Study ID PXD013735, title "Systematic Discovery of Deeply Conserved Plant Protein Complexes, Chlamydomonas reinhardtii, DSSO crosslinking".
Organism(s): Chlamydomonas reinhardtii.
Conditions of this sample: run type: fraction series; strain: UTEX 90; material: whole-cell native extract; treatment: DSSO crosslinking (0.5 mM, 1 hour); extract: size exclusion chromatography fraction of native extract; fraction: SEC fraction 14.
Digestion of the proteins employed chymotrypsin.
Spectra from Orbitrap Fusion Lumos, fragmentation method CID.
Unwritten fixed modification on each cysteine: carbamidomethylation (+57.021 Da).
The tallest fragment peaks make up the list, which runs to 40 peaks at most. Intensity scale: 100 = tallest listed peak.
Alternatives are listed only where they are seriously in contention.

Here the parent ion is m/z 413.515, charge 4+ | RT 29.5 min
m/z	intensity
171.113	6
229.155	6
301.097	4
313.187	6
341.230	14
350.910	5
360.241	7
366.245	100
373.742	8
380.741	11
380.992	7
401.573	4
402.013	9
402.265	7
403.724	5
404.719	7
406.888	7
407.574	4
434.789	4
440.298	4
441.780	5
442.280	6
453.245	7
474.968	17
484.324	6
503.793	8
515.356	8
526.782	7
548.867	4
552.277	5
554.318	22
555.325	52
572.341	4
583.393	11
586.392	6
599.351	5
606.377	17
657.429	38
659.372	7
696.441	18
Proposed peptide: RALVDAKKSVVRVPL, high, 99%
Modifications: none
Formula: C74H135N23O19
Theoretical neutral mass: 1650.0305 Da
Cleavages seen: 7 of 14
Precursor neutral mass: 1650.031 Da
Residues the ladder does not order: R1-L3, A6-K8, S9-V10, R12-V13, P14-L15
Labelled peaks: {"229.155": "y2", "484.324": "y4", "583.393": "y5", "548.867": "y10++", "366.245": "y10+++", "606.377": "y11++", "341.230": "b3", "440.298": "b4", "555.325": "b5", "441.780": "b8++", "474.968": "b13+++", "442.280": "int(SVVR)"}